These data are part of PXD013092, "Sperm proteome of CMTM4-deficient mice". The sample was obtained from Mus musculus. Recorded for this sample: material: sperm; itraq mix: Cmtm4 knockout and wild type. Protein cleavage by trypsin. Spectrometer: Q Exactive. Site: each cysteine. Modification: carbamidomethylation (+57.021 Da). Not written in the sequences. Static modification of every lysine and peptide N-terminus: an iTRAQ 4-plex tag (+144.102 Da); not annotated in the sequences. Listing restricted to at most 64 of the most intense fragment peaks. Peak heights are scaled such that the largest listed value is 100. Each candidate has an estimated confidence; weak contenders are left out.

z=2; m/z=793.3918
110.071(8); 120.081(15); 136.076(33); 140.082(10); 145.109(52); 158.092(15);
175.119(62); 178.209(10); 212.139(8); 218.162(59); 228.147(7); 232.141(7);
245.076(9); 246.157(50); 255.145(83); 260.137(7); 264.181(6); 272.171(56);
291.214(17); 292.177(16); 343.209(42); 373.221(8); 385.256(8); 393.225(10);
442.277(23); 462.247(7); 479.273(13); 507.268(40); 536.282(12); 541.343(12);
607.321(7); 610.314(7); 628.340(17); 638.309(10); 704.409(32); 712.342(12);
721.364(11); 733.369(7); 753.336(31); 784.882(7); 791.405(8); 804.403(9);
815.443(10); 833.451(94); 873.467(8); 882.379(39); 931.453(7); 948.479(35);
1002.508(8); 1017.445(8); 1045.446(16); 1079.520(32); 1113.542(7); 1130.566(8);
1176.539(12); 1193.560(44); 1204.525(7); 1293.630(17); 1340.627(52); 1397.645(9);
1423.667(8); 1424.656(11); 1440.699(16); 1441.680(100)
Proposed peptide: TFNMDEYVGLPR
Certainty: 0.99
PTMs: only the fixed ones; Precursor mass error: -2.4 ppm; Matched intensity: 69%; Backbone bonds with an ion: 11 of 11
Peak annotations:
imm F: 120.081
imm Y: 136.076
tag ion: 145.109
y1-NH3: 158.092
y1: 175.119
a1: 218.162
internal DE: 245.076
b1: 246.157
y2-NH3: 255.145
y2: 272.171
y3: 385.256
b2: 393.225
y4: 442.277
a3: 479.273
b3: 507.268
y5: 541.343
a4: 610.314
b4: 638.309
y6: 704.409
b5: 753.336
prec-NH3++: 784.882
y7-H2O: 815.443
y7: 833.451
b6: 882.379
y8-NH3: 931.453
y8: 948.479
a7: 1017.445
b7: 1045.446
y9: 1079.520
y10-NH3: 1176.539
y10: 1193.560
y11: 1340.627